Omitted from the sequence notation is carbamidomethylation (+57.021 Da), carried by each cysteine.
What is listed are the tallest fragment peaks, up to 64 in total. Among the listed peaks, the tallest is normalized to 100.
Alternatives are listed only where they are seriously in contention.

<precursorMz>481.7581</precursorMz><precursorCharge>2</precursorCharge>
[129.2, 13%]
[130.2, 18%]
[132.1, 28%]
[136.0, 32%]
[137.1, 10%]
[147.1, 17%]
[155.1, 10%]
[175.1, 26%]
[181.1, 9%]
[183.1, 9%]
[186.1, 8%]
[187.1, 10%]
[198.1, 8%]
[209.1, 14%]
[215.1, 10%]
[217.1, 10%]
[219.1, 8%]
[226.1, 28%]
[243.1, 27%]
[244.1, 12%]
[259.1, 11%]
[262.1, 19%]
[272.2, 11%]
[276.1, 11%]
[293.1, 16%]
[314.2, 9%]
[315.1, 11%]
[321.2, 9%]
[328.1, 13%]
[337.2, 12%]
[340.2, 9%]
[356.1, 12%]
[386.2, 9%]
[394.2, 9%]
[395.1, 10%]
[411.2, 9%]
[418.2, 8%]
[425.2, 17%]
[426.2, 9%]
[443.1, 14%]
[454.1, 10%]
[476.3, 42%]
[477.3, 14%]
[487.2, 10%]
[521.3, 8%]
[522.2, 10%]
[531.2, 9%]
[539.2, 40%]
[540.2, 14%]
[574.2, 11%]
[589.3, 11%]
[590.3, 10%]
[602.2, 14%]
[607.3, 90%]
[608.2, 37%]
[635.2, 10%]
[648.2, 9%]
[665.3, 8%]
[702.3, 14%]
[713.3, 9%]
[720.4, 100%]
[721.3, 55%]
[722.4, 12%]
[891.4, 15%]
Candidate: NQLMSLTR [0.99]
Mass error: +0.2 ppm
Protein's organism: Trichodesmium erythraeum
Neutral mass: 961.502 Da
Annotated peaks:
  720.4 y6
  607.3 y5
  721.3 y6 isotope
  476.3 y4
  608.2 y5 isotope
  226.1 b2-NH3
  243.1 b2
  175.1 y1
  477.3 y4 isotope
  328.1 a3
  356.1 b3
  589.3 y5-H2O
  574.2 b5
  259.1 y2-NH3
  276.1 y2
  487.2 b4
  215.1 a2

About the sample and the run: This sample is of Trichodesmium erythraeum IMS101 origin. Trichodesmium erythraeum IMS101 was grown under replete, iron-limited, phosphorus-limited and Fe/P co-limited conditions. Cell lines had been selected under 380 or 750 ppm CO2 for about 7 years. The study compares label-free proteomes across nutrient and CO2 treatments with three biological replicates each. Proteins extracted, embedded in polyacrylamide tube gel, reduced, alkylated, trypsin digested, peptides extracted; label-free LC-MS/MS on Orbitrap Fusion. The sample: strain: IMS101. Cleavage enzyme: trypsin. Analysis was carried out on Orbitrap Fusion. Expect fragment mass errors of up to 0.5 m/z.